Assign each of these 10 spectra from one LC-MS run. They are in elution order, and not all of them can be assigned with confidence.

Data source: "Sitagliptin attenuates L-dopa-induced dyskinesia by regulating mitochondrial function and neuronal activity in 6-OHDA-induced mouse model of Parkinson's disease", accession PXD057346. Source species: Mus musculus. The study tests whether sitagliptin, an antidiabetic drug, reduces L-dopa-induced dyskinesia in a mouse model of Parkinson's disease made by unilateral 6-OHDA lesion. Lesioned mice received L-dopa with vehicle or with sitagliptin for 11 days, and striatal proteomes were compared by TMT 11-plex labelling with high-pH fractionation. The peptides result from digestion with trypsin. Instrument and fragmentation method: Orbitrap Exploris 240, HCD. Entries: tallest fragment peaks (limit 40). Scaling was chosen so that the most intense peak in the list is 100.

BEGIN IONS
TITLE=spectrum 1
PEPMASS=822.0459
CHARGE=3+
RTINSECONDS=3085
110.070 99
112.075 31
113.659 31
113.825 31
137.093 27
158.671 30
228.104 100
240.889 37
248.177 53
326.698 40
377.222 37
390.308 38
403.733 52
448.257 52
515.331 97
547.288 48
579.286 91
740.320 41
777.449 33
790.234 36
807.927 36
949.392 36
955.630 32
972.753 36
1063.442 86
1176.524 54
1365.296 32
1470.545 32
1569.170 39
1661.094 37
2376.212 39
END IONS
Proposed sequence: (+229.16)-TAIHTAAM(+15.99)DMLGGSGVENQC(+57.02)R
Posterior probability: 90%
Mods: a TMT 6/10/11-plex tag on the N-terminus, oxidation on M8 and carbamidomethylation on C20
Formula: C96[13C]4H167N30[15N]O35S3
Peak labels: 110.070 imm H, 326.698 b4++, 377.222 b5++, 403.733 b6-H2O++, 448.257 b7++, 515.331 b3, 579.286 b9++, 949.392 y8, 1063.442 y10, 1176.524 y11

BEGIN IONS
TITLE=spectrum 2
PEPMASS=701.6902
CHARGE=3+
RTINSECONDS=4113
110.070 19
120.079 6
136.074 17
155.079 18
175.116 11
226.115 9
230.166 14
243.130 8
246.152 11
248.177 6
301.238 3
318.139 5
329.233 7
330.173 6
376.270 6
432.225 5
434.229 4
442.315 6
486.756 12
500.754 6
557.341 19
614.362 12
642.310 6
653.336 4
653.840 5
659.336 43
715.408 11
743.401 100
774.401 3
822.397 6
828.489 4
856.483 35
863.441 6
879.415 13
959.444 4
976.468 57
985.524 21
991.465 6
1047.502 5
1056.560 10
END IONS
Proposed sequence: (+229.16)-VLDGELEAAPGYPQSTAR
Posterior probability: 99%
Mods: a TMT 6/10/11-plex tag on the N-terminus
Formula: C89[13C]4H148N23[15N]O31
Peak labels: 136.074 imm Y, 155.079 internal PG, 175.116 y1, 226.115 internal PQ, 230.166 intact tag, 243.130 internal EL, 246.152 y2, 301.238 a1, 318.139 internal PGY, 329.233 b1, 330.173 y6++, 434.229 y4, 442.315 b2, 557.341 b3, 614.362 b4, 642.310 y6-NH3, 659.336 y6, 715.408 a5, 743.401 b5, 822.397 y7, 828.489 a6, 856.483 b6, 879.415 y8, 959.444 y9-NH3, 976.468 y9, 985.524 b7, 1047.502 y10, 1056.560 b8

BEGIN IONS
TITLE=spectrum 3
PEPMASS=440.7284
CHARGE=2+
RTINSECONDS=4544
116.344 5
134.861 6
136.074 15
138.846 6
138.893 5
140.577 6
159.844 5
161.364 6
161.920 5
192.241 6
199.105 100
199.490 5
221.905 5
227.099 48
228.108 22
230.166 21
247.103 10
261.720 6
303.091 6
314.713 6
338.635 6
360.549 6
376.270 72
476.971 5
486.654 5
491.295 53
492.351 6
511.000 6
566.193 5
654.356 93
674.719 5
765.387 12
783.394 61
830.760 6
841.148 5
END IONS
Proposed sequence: (+42.01)-SPERPPR
Posterior probability: 60%
Peak labels: 199.105 a2, 227.099 b2, 654.356 y5

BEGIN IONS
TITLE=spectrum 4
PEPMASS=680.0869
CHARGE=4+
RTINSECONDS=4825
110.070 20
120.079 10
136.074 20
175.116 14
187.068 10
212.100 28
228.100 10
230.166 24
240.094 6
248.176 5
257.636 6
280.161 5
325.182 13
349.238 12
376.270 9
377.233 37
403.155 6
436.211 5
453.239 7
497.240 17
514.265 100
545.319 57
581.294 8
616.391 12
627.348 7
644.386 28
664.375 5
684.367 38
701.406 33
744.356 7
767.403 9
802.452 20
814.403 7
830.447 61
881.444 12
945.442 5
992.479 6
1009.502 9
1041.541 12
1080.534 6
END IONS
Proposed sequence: (+229.16)-FPAVGEPNIQQYAQNM(+15.99)GLPQNR
Posterior probability: 99%
Mods: a TMT 6/10/11-plex tag on the N-terminus and oxidation on M16
Formula: C116[13C]4H186N33[15N]O36S
Peak labels: 120.079 imm F, 136.074 imm Y, 175.116 y1, 187.068 internal GE, 212.100 internal PN, 230.166 intact tag, 257.636 y4++, 325.182 internal PNI, 349.238 a1, 377.233 b1, 453.239 internal PNIQ, 497.240 y4-NH3, 514.265 y4, 545.319 b3, 581.294 internal PNIQQ, 616.391 a4, 627.348 y5, 644.386 b4, 684.367 y6, 701.406 b5, 744.356 internal PNIQQY, 767.403 y7-CH4SO, 802.452 a6, 830.447 b6, 881.444 y8-CH4SO, 945.442 y8, 1009.502 y9-CH4SO, 1041.541 b8, 1080.534 y10-CH4SO

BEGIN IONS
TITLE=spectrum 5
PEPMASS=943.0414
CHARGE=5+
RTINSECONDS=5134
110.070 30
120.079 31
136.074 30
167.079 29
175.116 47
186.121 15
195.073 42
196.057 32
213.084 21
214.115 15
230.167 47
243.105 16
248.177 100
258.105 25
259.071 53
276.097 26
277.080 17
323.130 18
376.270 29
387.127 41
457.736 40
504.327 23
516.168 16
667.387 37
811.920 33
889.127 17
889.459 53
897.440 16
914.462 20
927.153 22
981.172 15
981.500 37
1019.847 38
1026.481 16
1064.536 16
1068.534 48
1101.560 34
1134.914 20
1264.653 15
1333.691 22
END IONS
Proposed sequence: (+229.16)-EM(+15.99)QENDASM(+15.99)QNVVFDYLHATAFQGTPLAQAVEGPSENVRR
Posterior probability: 60%
Peak labels: 110.070 imm H, 120.079 imm F, 136.074 imm Y, 175.116 y1, 457.736 y8++, 811.920 y15++, 897.440 y8-NH3, 914.462 y8, 1026.481 y9-NH3

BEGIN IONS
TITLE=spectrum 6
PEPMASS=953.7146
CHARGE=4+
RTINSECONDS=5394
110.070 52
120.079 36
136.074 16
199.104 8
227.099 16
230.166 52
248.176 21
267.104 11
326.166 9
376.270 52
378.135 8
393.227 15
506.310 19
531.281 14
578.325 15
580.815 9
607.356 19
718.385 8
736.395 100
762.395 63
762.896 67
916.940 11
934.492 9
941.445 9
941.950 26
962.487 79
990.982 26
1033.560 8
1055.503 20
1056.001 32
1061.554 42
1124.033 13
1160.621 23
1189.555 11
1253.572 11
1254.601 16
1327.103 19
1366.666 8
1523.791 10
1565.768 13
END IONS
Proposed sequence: (+229.16)-YITEPEVVFEEHEVNEDIRPMTAFESDK(+229.16)
Posterior probability: 99%
Mods: a TMT 6/10/11-plex tag on the N-terminus and a TMT 6/10/11-plex tag on K28
Formula: C164[13C]8H261N37[15N]2O56S
Peak labels: 110.070 imm H, 120.079 imm F, 136.074 imm Y, 199.104 internal EP-CO, 227.099 internal EP, 230.166 intact tag, 267.104 internal EH, 326.166 internal PEV, 376.270 y1, 393.227 b1, 506.310 b2, 578.325 y3, 607.356 b3, 718.385 b4-H2O, 736.395 b4, 762.395 y11++, 762.896 y11++ 13C, 934.492 a6, 941.445 y14++, 962.487 b6, 990.982 y15++, 1033.560 a7, 1055.503 y16++, 1056.001 y16++ 13C, 1061.554 b7, 1124.033 y17++, 1160.621 b8, 1254.601 y9, 1523.791 y11, 1565.768 b11

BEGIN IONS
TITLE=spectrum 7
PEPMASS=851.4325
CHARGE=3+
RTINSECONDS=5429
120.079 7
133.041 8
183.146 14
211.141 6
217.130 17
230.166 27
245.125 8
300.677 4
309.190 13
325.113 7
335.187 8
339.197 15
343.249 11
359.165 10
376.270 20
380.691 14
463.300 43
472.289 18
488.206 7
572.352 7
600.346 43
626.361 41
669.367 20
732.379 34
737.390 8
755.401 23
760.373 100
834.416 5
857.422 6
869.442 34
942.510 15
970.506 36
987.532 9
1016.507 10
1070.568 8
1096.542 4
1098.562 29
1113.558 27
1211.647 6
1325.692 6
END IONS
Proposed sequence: (+229.16)-LEQC(+57.02)PLQLNNPFNEYSK(+229.16)
Posterior probability: 99%
Mods: a TMT 6/10/11-plex tag on the N-terminus, carbamidomethylation on C4 and a TMT 6/10/11-plex tag on K17
Formula: C108[13C]8H180N26[15N]2O34S
Peak labels: 120.079 imm F, 133.041 imm C(cam), 183.146 internal PL-CO, 211.141 internal PL, 217.130 internal PF-CO, 230.166 intact tag, 245.125 internal PF, 339.197 internal PLQ, 343.249 b1, 359.165 internal NPF, 376.270 y1, 463.300 y2, 472.289 b2, 488.206 internal PFNE, 572.352 a3, 600.346 b3, 626.361 y3, 732.379 a4, 737.390 y4-H2O, 755.401 y4, 760.373 b4, 857.422 b5, 869.442 y5, 942.510 a6, 970.506 b6, 1016.507 y6, 1070.568 a7, 1096.542 y7-NH3, 1098.562 b7, 1113.558 y7, 1211.647 b8, 1325.692 b9

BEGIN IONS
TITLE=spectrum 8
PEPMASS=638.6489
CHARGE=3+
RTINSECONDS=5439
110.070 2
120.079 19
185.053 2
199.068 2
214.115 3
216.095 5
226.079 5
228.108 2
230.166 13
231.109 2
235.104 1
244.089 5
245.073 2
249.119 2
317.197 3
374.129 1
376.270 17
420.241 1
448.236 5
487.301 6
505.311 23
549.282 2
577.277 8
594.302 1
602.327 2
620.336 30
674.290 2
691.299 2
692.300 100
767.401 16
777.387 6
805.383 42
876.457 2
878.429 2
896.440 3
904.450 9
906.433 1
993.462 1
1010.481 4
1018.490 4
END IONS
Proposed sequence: (+229.16)-SMEDLVNEFDEK(+229.16)
Posterior probability: 99%
Mods: a TMT 6/10/11-plex tag on the N-terminus and a TMT 6/10/11-plex tag on K12
Formula: C77[13C]8H134N16[15N]2O29S
Peak labels: 120.079 imm F, 214.115 internal VN, 216.095 internal NE-CO, 226.079 internal NE-H2O, 230.166 intact tag, 244.089 internal NE, 245.073 internal ED, 317.197 b1, 376.270 y1, 420.241 a2, 448.236 b2, 487.301 y2-H2O, 505.311 y2, 549.282 a3, 577.277 b3, 602.327 y3-H2O, 620.336 y3, 674.290 b4-H2O, 692.300 b4, 767.401 y4, 777.387 a5, 805.383 b5, 876.457 a6, 878.429 y5-H2O, 896.440 y5, 904.450 b6, 993.462 y6-NH3, 1010.481 y6, 1018.490 b7

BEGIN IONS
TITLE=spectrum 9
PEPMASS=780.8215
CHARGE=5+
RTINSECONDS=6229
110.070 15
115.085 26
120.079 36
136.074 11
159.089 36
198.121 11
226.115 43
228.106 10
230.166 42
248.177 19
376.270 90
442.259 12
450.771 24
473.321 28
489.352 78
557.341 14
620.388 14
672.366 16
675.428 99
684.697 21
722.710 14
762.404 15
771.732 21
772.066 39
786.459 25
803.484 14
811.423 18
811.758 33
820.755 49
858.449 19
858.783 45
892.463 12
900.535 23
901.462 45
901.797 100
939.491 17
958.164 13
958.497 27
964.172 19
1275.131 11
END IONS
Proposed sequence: (+229.16)-IVDDEEYEK(+229.16)K(+229.16)DNFFIELGQPQWLK(+229.16)
Posterior probability: 99%
Mods: a TMT 6/10/11-plex tag on the N-terminus, a TMT 6/10/11-plex tag on K9, a TMT 6/10/11-plex tag on K10 and a TMT 6/10/11-plex tag on K24
Formula: C170[13C]16H283N35[15N]4O51
Peak labels: 120.079 imm F, 136.074 imm Y, 159.089 imm W, 198.121 internal QP-CO, 226.115 internal QP, 230.166 intact tag, 376.270 y1, 442.259 y5-NH3++, 450.771 y5++, 489.352 y2, 557.341 b3, 672.366 b4, 675.428 y3, 684.697 b11+++, 722.710 b12+++, 771.732 b13+++, 772.066 b13+++ 13C, 786.459 y4-NH3, 803.484 y4, 820.755 b14+++, 858.449 b15+++, 858.783 b15+++ 13C, 900.535 y5, 901.462 b16+++, 901.797 b16+++ 13C, 958.164 b18+++, 958.497 b18+++ 13C

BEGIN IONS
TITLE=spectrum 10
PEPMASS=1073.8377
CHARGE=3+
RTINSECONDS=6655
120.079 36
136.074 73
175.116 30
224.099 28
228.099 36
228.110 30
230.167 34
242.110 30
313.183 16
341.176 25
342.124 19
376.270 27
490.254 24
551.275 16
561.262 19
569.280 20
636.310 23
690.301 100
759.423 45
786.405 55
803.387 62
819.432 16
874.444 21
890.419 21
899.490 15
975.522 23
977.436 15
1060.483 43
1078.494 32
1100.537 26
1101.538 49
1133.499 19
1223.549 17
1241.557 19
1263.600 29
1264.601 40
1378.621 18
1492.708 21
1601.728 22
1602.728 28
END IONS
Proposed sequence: (+229.16)-DSEEISSTYFPGSVIDYPEDIGVSLDR
Posterior probability: 90%
Mods: a TMT 6/10/11-plex tag on the N-terminus
Formula: C139[13C]4H216N31[15N]O52
Peak labels: 120.079 imm F, 136.074 imm Y, 175.116 y1, 224.099 internal PGS-H2O, 230.167 intact tag, 242.110 internal PGS, 341.176 internal PGSV, 342.124 internal PED, 490.254 y4, 561.262 b3, 569.280 internal PGSVID, 690.301 b4, 759.423 y7, 803.387 b5, 874.444 y8, 890.419 b6, 977.436 b7, 1060.483 b8-H2O, 1078.494 b8, 1100.537 y10, 1223.549 b9-H2O, 1241.557 b9, 1263.600 y11, 1264.601 y11 13C, 1378.621 y12